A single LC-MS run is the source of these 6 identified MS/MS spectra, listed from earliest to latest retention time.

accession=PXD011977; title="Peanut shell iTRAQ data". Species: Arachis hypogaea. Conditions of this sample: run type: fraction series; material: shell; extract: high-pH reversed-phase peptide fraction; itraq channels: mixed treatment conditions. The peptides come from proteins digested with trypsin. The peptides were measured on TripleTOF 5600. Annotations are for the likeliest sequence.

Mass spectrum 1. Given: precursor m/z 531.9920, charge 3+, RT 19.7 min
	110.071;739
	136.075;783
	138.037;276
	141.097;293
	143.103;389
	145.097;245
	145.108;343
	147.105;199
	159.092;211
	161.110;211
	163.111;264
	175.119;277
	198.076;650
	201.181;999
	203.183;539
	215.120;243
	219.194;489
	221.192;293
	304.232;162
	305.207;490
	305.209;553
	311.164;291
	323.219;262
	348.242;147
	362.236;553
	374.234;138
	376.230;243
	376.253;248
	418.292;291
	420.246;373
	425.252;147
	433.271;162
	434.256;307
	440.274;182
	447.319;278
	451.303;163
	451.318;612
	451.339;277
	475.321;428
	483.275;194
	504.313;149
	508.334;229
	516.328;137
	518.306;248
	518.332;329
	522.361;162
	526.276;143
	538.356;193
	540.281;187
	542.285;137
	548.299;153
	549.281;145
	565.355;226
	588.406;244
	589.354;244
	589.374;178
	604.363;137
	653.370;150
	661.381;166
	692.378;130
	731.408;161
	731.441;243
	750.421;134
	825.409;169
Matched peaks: y1+ +K[iTRAQ8plex] (451.318), y2+ +A (522.361), b1+ +[iTRAQ8plex]-A (376.253), b3+ +AA (518.332), b4+ +A (589.354), b6+ +AA (731.441), y4-NH3++ (374.234), y9-H2O++ (565.355)
Candidates:
1. [iTRAQ8plex]-AAAAAAVELAK[iTRAQ8plex] | 90%
Calculated monoisotopic mass: 1592.9711 Da; Precursor neutral mass: 1592.954 Da

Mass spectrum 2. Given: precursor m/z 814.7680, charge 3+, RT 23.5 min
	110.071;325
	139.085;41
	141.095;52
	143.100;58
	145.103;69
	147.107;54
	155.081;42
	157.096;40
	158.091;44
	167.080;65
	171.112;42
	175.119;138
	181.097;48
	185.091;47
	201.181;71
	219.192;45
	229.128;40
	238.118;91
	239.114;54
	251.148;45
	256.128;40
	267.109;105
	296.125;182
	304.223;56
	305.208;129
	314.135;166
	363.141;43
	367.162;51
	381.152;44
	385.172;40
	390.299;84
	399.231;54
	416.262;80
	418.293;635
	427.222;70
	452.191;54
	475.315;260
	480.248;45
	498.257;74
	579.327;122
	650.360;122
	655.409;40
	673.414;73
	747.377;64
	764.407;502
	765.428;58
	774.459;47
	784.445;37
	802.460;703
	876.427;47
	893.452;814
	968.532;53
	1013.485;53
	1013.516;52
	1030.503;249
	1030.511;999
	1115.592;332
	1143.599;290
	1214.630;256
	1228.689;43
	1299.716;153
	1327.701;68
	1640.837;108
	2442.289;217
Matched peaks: y1+ +R (175.119), y4+ +GLA (416.262), y5+ +Y (579.327), y6+ +A (650.360), y7+ +N (764.407), y8+ +E (893.452), y9+ +H (1030.503), y10+ +I (1143.599), y11+ +A (1214.630), y12+ +L (1327.701), y15+ +PSE (1640.837), b1+ +[iTRAQ8plex]-I (418.293), b2+ +G (475.315), b4+ +PT (673.414), b5+ +E (802.460), b8+ +PSE (1115.592), b9+ +L (1228.689), b10+ +A (1299.716), y1-NH3+ (158.091), y2-NH3+ (229.128), y4-NH3+ (399.231), y7-NH3+ (747.377), y8-NH3+ (876.427), y9-NH3+ (1013.485), b4-H2O+ (655.409), b5-H2O+ (784.445), b7-H2O+ (968.532), a1+ (390.299), precursor+ (2442.289), internal-GP (155.081), internal-PS-CO (157.096), internal-PS-H2O (167.080), internal-GL (171.112), internal-PS (185.091), internal-GPT-H2O (238.118), internal-HE-CO (239.114), internal-IH (251.148), internal-GPT (256.128), internal-HE (267.109), internal-EPS-H2O (296.125), internal-EPS (314.135), internal-HEN-H2O (363.141), internal-HEN (381.152), internal-GPTE (385.172), internal-PSEL (427.222), internal-HENA (452.191), internal-PSELA (498.257), immonium H (110.071)
Candidates:
1. [iTRAQ8plex]-IGPTEPSELAIHENAYGLAR | 99%
Calculated monoisotopic mass: 2441.2857 Da; Precursor neutral mass: 2441.282 Da

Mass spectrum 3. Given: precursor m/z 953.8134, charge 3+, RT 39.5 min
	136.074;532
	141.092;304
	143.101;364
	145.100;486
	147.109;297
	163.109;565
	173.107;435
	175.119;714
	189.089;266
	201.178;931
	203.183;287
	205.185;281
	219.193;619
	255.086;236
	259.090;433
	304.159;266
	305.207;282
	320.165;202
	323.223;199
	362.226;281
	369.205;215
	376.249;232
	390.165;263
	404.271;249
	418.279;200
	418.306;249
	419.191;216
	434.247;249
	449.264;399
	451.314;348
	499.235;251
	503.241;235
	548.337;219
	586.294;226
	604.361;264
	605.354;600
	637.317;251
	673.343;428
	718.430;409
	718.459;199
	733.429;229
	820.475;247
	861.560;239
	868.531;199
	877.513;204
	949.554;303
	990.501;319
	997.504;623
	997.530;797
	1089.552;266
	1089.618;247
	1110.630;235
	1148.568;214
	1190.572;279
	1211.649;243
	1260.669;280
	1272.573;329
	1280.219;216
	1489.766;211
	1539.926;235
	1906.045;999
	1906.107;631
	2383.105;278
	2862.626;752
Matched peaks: y1+ +R (175.119), y11+ (1272.573), b1+ +[iTRAQ8plex]-E (434.247), b3+ +LG (604.361), b7+ (990.501), b8+ +V (1089.552), immonium Y (136.074)
Candidates:
1. [iTRAQ8plex]-ELGAEGEVTGNILSANDYSLSYPR | 90%
Calculated monoisotopic mass: 2858.4241 Da; Protein: Desiccation-related protein PCC13-62 (Ahy_B04g070067, A0A444ZEK5); Precursor neutral mass: 2858.418 Da

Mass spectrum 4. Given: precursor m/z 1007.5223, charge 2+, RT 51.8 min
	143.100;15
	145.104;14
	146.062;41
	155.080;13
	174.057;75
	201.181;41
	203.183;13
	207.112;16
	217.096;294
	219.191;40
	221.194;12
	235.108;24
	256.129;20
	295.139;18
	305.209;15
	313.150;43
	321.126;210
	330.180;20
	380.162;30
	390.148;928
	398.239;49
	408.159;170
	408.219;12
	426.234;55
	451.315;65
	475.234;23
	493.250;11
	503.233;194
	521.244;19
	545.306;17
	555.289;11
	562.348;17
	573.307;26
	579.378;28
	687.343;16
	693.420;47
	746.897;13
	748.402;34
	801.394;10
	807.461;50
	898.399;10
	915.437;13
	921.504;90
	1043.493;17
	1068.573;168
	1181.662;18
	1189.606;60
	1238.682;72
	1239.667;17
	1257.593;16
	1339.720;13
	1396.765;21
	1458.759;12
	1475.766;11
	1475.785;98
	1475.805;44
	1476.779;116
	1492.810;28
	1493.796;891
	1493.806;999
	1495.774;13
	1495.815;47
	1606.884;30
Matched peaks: y1+ +K[iTRAQ8plex] (451.315), y2+ +Q (579.378), y3+ +N (693.420), y4+ +N (807.461), y5+ +N (921.504), y6+ +F (1068.573), y7+ +I (1181.662), y8+ +G (1238.682), y9+ +T (1339.720), y10+ +G (1396.765), y11+ +P (1493.806), y12+ +I (1606.884), b1+ +[Acetyl]-M (174.057), b2+ +F (321.126), b3+ +S (408.159), b4+ +I (521.244), y2-NH3+ (562.348), y11-H2O+ (1475.785), y11-NH3+ (1476.779), b3-H2O+ (390.148), b4-H2O+ (503.233), a1+ (146.062), a3+ (380.162), a4+ (493.250), internal-PG (155.080), internal-FS-CO (207.112), internal-FS-H2O (217.096), internal-FS (235.108), internal-PGT (256.129), internal-PGTG (313.150), internal-PGTGI (426.234), internal-PGTGIF (573.307)
Candidates:
1. [Acetyl]-MFSIPGTGIFNNNQK[iTRAQ8plex] | 99%
Calculated monoisotopic mass: 2013.0297 Da; Protein: Lipoxygenase (Ahy_A09g045487, A0A445BMH5); Precursor neutral mass: 2013.030 Da

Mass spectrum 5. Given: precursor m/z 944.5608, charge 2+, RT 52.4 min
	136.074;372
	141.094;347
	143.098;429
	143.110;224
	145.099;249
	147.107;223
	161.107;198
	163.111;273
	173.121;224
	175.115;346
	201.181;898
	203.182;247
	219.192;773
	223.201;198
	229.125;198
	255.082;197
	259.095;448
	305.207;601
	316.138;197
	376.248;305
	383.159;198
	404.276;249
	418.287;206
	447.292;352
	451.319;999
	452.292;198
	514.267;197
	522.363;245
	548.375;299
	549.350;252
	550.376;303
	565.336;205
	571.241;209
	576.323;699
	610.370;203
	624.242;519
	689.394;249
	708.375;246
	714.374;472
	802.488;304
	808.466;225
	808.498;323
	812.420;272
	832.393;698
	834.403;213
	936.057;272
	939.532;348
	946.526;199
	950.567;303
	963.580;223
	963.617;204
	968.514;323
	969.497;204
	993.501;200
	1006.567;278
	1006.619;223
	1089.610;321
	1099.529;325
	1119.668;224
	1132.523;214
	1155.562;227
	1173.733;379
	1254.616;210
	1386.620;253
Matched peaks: y1+ +K[iTRAQ8plex] (451.319), b1+ +[iTRAQ8plex]-A (376.248), b2+ +A (447.292), b3+ +E (576.323), b5+ +IL (802.488), b8+ +FGL (1119.668), precursor-NH3++ (936.057)
Candidates:
1. [iTRAQ8plex]-AAEILFGLGFNK[iTRAQ8plex] | 99%
Calculated monoisotopic mass: 1887.1079 Da; Protein: ABC transporter domain-containing protein (Ahy_A08g039361, A0A445BWK1); Precursor neutral mass: 1887.107 Da

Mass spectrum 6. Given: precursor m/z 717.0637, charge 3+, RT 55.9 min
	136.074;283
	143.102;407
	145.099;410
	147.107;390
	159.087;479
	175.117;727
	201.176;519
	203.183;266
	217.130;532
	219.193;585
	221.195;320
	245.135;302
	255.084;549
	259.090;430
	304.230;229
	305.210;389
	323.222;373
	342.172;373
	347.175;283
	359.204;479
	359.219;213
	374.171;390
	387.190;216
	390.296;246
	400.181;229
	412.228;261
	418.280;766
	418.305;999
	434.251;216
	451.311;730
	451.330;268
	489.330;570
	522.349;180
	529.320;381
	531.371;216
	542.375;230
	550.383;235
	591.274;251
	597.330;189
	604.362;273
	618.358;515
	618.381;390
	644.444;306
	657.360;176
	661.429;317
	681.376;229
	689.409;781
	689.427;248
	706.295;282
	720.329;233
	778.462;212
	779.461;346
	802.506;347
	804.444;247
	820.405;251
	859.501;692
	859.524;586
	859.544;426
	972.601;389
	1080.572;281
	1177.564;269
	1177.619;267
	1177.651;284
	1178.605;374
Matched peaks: y1+ +R (175.117), y3+ +PS (359.204), y6+ +QAV (657.360), y7+ +F (804.444), y10+ +PFE (1177.619), b1+ +[iTRAQ8plex]-L (418.305), b2+ +A (489.330), b3+ +E (618.381), b4+ +A (689.409), b5+ +L (802.506), b6+ +G (859.524), b7+ +L (972.601), y3-NH3+ (342.172), a1+ (390.296), internal-FQA (347.175), internal-PFE (374.171)
Candidates:
1. [iTRAQ8plex]-LAEALGLPFEFQAVPSR | 99%
Calculated monoisotopic mass: 2148.1886 Da; Protein: Uncharacterized protein (Ahy_A08g038132, A0A445BSP5); Precursor neutral mass: 2148.169 Da